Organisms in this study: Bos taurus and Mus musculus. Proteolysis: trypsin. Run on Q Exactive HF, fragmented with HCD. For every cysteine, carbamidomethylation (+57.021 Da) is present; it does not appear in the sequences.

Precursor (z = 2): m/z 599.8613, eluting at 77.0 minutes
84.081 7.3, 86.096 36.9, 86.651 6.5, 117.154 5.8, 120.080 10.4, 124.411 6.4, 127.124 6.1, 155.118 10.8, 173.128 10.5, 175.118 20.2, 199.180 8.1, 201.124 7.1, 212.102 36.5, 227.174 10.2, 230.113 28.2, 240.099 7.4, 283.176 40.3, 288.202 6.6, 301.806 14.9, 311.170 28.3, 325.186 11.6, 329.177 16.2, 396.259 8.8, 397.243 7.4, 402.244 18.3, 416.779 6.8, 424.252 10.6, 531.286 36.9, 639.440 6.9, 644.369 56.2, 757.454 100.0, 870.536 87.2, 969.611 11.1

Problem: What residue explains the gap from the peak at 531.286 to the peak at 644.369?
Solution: The observed gap, 113.083, agrees with the residue mass of leucine or isoleucine (L/I), 113.084.

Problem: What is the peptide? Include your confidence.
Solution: {"AGTVILLENLR": "99%"}

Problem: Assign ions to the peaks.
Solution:
175.118,y1
288.202,y2
402.244,y3
531.286,y4
644.369,y5
757.454,y6
870.536,y7
969.611,y8
230.113,b3
329.177,b4
212.102,b3-H2O
311.170,b4-H2O
424.252,b5-H2O
173.128,internal-TV-CO
199.180,internal-IL-CO
201.124,internal-TV
227.174,internal-IL
86.096,imm L/I

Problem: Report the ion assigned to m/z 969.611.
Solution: That's y8 at m/z 969.611, in other words the last 8 residues (VILLENLR), charge 1+.

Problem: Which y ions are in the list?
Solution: y1, y2, y3, y4, y5, y6, y7 and y8.

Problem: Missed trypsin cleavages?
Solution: Missed cleavages: none.